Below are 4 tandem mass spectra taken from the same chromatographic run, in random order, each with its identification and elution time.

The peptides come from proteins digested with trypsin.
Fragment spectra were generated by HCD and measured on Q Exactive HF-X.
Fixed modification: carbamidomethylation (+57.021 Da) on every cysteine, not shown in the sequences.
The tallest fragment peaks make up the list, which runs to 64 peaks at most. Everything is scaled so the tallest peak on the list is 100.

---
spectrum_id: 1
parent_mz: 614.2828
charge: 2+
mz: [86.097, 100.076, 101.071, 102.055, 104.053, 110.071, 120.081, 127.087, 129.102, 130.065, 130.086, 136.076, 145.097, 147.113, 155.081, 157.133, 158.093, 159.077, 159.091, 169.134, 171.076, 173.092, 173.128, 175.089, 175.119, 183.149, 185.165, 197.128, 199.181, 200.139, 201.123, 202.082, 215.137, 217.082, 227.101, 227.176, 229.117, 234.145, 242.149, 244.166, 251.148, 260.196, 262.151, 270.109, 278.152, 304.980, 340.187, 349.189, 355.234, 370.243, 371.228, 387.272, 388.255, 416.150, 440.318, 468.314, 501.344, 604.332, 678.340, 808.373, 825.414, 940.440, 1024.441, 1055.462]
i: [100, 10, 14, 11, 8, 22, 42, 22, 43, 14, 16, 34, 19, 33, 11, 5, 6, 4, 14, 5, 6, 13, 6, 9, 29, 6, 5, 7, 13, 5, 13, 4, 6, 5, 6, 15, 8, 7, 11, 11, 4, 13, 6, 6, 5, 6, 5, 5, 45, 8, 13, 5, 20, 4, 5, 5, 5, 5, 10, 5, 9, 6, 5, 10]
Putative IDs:
- ATDDFSIQ[Deamidated]AMK, probability 0.95
Ion assignments: 86.10 -> Imm-L/I | 104.05 -> Imm-M | 120.08 -> Imm-F | 129.10 -> y1-H2O | 130.09 -> y1-NH3 | 145.10 -> a2 | 147.11 -> y1 | 155.08 -> b2-H2O | 173.09 -> b2 | 270.11 -> b3-H2O | 278.15 -> y2 | 349.19 -> y3 | 678.34 -> y6 | 825.41 -> y7 | 940.44 -> y8 | 1055.46 -> y9
Retention time: 57.6 min

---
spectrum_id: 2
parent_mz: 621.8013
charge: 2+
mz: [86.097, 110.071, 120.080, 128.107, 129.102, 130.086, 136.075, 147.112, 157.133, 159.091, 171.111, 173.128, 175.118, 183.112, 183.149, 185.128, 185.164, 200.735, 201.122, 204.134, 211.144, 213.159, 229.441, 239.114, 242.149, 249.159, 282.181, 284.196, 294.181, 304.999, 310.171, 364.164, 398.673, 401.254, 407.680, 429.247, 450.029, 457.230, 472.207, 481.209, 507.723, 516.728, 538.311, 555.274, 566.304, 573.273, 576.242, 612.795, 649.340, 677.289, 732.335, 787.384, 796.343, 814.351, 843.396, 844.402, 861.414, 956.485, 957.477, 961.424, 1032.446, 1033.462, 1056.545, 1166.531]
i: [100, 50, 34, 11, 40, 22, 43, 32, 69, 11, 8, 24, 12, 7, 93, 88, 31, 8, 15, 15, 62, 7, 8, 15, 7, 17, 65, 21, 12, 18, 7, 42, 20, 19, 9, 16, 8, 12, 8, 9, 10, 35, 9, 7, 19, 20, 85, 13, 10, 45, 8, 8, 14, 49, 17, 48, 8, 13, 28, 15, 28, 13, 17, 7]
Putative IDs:
- PLAFHTPDCGK, probability 0.99
Ion assignments: 86.10 -> Imm-L/I | 110.07 -> Imm-H | 120.08 -> Imm-F | 129.10 -> y1-H2O | 130.09 -> y1-NH3 | 147.11 -> y1 | 157.13 -> int(LA-CO) | 183.15 -> a2 | 185.13 -> int(LA) | 204.13 -> y2 | 211.14 -> b2 | 239.11 -> int(HT) | 282.18 -> b3 | 364.16 -> y3 | 398.67 -> y7-H2O^2 | 401.25 -> a4 | 407.68 -> y7^2 | 429.25 -> b4 | 472.21 -> y8-H2O^2 | 481.21 -> y8^2 | 507.72 -> y9-H2O^2 | 516.73 -> y9^2 | 538.31 -> a5 | 566.30 -> b5 | 573.27 -> y10^2 | 576.24 -> y5 | 612.80 -> precursor-H2O^2 | 649.34 -> b6-H2O | 677.29 -> y6 | 796.34 -> y7-H2O | 814.35 -> y7 | 861.41 -> b8-H2O | 961.42 -> y8 | 1032.45 -> y9
Retention time: 61.2 min

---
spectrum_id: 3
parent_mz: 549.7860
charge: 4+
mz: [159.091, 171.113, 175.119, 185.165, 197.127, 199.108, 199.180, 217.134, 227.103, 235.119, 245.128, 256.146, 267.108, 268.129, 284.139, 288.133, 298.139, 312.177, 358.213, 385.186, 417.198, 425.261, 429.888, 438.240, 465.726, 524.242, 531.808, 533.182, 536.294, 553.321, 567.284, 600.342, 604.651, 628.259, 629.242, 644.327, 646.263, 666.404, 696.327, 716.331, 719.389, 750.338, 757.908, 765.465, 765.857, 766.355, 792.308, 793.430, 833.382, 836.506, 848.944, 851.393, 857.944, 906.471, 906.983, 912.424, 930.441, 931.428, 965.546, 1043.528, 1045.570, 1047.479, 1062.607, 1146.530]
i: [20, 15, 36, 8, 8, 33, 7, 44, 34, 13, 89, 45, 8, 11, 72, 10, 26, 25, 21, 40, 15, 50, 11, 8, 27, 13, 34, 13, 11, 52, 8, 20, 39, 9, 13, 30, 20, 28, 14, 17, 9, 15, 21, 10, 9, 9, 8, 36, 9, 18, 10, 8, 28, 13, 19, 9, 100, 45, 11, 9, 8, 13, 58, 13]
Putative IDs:
- PWTPEASVEHPEAVLQLHR, probability 0.99
Ion assignments: 159.09 -> Imm-W | 171.11 -> int(AV) | 175.12 -> y1 | 199.11 -> int(TP) | 227.10 -> int(PE) | 235.12 -> int(HP) | 256.15 -> a2 | 267.11 -> int(EH) | 284.14 -> b2 | 288.13 -> int(WT) | 298.14 -> int(PEA) | 312.18 -> y2 | 385.19 -> b3 | 425.26 -> y3 | 531.81 -> y9^2 | 536.29 -> y4-NH3 | 553.32 -> y4 | 600.34 -> y10^2 | 604.65 -> y16^3 | 666.40 -> y5 | 716.33 -> b13^2 | 757.91 -> y13^2 | 765.47 -> y6 | 765.86 -> b14^2 | 766.36 -> b14^2 isotope | 793.43 -> y14^2 | 836.51 -> y7 | 848.94 -> y15-H2O^2 | 857.94 -> y15^2 | 906.47 -> y16^2 | 965.55 -> y8 | 1045.57 -> y9-NH3 | 1062.61 -> y9
Retention time: 67.9 min

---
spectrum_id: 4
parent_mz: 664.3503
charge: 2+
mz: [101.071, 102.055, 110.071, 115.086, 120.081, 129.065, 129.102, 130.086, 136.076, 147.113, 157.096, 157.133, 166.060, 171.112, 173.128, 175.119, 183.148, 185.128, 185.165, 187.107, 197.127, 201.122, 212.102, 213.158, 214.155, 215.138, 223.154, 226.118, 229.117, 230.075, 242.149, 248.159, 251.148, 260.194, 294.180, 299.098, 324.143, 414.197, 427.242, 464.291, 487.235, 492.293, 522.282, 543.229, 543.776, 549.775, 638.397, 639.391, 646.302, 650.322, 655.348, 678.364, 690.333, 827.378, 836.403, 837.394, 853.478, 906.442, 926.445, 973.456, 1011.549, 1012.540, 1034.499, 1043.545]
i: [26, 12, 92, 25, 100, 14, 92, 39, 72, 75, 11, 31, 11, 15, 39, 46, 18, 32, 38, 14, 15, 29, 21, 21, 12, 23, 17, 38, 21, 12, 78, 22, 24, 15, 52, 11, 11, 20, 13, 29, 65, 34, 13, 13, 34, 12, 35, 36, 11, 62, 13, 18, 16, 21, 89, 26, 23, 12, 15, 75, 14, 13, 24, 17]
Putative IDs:
- AGILHWGNGQFK, probability 0.99
Ion assignments: 101.07 -> a2 | 110.07 -> Imm-H | 120.08 -> Imm-F | 129.07 -> b2 | 129.10 -> y1-H2O | 130.09 -> y1-NH3 | 147.11 -> y1 | 171.11 -> int(GI) | 214.16 -> a3 | 223.15 -> int(LH-CO) | 242.15 -> b3 | 251.15 -> int(LH) | 294.18 -> y2 | 324.14 -> int(HW) | 487.24 -> y8^2 | 492.29 -> b5 | 543.78 -> y9^2 | 650.32 -> y6 | 655.35 -> precursor-H2O^2 | 678.36 -> b6 | 836.40 -> y7 | 973.46 -> y8 | 1034.50 -> b10
Retention time: 61.0 min